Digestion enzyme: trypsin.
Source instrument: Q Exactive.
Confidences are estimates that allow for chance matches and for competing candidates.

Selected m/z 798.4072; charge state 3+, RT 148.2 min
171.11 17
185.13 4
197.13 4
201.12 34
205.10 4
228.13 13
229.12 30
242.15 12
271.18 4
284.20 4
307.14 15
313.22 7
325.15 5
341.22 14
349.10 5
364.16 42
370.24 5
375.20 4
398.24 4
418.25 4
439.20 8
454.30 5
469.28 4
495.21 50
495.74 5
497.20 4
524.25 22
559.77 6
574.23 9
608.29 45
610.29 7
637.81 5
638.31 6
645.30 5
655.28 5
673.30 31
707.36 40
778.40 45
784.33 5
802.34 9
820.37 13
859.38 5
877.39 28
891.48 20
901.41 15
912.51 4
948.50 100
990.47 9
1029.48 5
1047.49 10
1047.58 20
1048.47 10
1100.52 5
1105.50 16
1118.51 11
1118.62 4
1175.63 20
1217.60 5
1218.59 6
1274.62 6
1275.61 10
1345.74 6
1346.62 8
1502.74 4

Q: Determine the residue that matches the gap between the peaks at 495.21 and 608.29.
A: The match is leucine or isoleucine (L/I): gap 113.08, residue mass 113.08.

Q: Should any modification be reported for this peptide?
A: Yes, the peptide bears carbamidomethylation on C7 and carbamidomethylation on C23.

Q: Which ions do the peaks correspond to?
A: 171.11 = internal-AV, 185.13 = internal-LA, 201.12 = a2, 205.10 = internal-FG, 228.13 = internal-GLG, 229.12 = b2, 242.15 = internal-LGA, 284.20 = internal-LAV, 307.14 = y2, 341.22 = internal-LGAV, 349.10 = internal-MGC(cam), 364.16 = y3, 375.20 = internal-AVFG, 495.21 = y4, 574.23 = internal-PGSTC(cam)A, 608.29 = y5, 707.36 = y6, 778.40 = y7, 784.33 = b8-H2O, 802.34 = b8, 891.48 = y8, 901.41 = b9, 948.50 = y9, 1048.47 = b10, 1105.50 = b11, 1175.63 = y12, 1275.61 = b13, 1345.74 = y14, 1502.74 = b16

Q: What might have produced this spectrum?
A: VEPGSTC(cam)AVFGLGAVGLAVIMGC(cam)K
How sure: 99%

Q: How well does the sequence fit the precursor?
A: That is an error of +1.9 ppm, since the calculated m/z is 798.4057.

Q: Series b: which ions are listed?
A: b2, b8, b9, b10, b11, b13 and b16.